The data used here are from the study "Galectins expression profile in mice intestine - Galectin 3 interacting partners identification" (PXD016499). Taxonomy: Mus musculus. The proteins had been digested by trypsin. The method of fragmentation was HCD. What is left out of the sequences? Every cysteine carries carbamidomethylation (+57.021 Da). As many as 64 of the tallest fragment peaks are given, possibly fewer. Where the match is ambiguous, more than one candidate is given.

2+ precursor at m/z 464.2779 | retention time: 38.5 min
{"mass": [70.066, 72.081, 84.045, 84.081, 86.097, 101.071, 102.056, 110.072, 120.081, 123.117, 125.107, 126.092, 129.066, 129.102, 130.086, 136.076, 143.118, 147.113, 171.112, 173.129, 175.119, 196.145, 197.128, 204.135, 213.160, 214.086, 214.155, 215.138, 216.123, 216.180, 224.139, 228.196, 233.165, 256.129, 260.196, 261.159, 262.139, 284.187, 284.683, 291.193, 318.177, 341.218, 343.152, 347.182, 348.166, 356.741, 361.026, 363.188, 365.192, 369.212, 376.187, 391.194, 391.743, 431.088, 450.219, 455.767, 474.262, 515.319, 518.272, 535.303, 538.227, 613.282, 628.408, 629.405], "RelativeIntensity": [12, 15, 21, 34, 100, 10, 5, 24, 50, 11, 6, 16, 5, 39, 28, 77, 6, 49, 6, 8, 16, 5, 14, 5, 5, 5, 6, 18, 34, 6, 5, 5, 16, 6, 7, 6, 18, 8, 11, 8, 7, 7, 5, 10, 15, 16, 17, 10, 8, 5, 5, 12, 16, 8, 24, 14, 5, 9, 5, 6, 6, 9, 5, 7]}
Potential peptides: {"(+42.01)-KELPSALK": "55%"}
Measured neutral mass: 926.541 Da
What each peak is:
ion	m/z
y(1)	147.113
y(2)	260.196
y(5)	515.319
y(6)	628.408
b(1)	171.112
y(1)-H2O	129.102
y(1)-NH3	130.086
a(1)	143.118
precursor-NH3 2+	455.767
internal PSA	256.129
internal LPSA	369.212
imm(P)	70.066
imm(E-H2O)	84.045
imm(K-NH3)	84.081
imm(L/I)	86.097
imm(E)	102.056